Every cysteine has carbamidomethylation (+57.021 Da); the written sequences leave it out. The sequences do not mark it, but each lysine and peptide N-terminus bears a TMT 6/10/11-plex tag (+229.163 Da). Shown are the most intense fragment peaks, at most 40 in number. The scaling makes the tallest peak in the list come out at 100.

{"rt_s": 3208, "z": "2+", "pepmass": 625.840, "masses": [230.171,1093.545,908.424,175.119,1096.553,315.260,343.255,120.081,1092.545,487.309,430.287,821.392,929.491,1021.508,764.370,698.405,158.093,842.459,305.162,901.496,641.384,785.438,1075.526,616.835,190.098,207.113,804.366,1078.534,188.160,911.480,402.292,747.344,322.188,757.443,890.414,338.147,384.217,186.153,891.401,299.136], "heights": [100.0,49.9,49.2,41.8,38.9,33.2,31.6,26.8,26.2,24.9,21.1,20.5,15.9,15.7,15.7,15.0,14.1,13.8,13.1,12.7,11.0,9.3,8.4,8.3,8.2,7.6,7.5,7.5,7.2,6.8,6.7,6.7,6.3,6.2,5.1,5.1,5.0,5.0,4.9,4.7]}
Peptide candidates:
1) LSGPGGSGSFR	very high, 99%
Modified residues: only the fixed ones; Molecular formula: C51[13C]4H88N15[15N]O17; Calculated mass: 1249.6618 Da; Explained intensity: 74%; Protein: Alpha-internexin (Ina, P46660); Location: 29-39; Precursor neutral mass: 1249.665 Da
Fragment ions:
120.08,immonium F
158.09,y1-NH3
175.12,y1
230.17,cleaved tag
299.14,SGPG internal
305.16,y2-NH3
315.26,a1
322.19,y2
343.26,b1
402.29,a2
430.29,b2
487.31,b3
616.84,precursor-H2O 2+
641.38,b5
698.41,b6
747.34,y8-NH3
757.44,a7
764.37,y8
785.44,b7
804.37,y9-NH3
821.39,y9
842.46,b8
890.41,y10-H2O
891.40,y10-NH3
901.50,a9
908.42,y10
911.48,b9-H2O
929.49,b9

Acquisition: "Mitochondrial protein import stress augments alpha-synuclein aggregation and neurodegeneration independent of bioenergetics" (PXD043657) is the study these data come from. The biological source of the sample is Mus musculus. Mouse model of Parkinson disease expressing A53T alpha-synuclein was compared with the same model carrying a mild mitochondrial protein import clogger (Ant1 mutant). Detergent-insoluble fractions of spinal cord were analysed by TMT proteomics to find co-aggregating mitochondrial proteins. Sample conditions: material: spinal cord, Triton X-100 insoluble fraction; extract: 0.5% Triton X-100 insoluble fraction. Digest: trypsin. Acquisition was done on Orbitrap Fusion Lumos.